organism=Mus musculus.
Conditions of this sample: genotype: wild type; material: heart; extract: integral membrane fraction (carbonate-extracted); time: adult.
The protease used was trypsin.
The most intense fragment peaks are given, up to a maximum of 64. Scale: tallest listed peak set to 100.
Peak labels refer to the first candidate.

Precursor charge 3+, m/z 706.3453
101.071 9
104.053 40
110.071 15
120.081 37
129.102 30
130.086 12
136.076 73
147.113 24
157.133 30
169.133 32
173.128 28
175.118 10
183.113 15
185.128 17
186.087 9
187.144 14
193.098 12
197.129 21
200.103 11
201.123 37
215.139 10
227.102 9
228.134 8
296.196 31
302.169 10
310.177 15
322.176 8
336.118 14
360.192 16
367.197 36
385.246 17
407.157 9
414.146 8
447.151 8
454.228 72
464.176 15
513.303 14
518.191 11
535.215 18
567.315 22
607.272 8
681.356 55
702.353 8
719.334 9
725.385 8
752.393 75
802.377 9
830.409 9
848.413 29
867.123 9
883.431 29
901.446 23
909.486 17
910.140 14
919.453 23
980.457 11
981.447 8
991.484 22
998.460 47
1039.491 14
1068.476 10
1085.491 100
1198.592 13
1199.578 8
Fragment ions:
101.071,imm Q
104.053,imm M
129.102,y(1)-H2O+
130.086,y(1)-NH3+
136.076,imm Y
147.113,y(1)+
157.133,int. IA-CO
173.128,a(2)+
183.113,b(2)-H2O+
185.128,int. IA
186.087,int. QG
187.144,int. TI-CO
197.129,int. TI-H2O
200.103,int. AQ
201.123,b(2)+
215.139,int. TI
228.134,int. NI
296.196,b(3)-H2O+
310.177,y(2)+
336.118,int. GYD
367.197,y(3)+
385.246,b(4)+
407.157,int. GYDA
454.228,y(4)+
464.176,int. QGYD
513.303,b(5)+
567.315,y(5)+
681.356,y(6)+
752.393,y(7)+
830.409,b(8)-H2O+
848.413,b(8)+
883.431,y(8)+
901.446,b(9)-H2O+
919.453,b(9)+
980.457,y(9)-H2O+
998.460,y(9)+
1085.491,y(10)+
Sequences that fit:
* VTIAQGYDALSS(fo)MANISGYK | 0.90
Modifications: formylation on S12; Precursor error: -0.3 ppm; Share of listed intensity explained: 74%; Bond coverage: 15 of 19; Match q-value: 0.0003; Source protein: NAD(P) transhydrogenase, mitochondrial (Nnt, Q61941); Residues: 183-202; Stretches of unproven order: V1-T2, I3-A4, G6-D8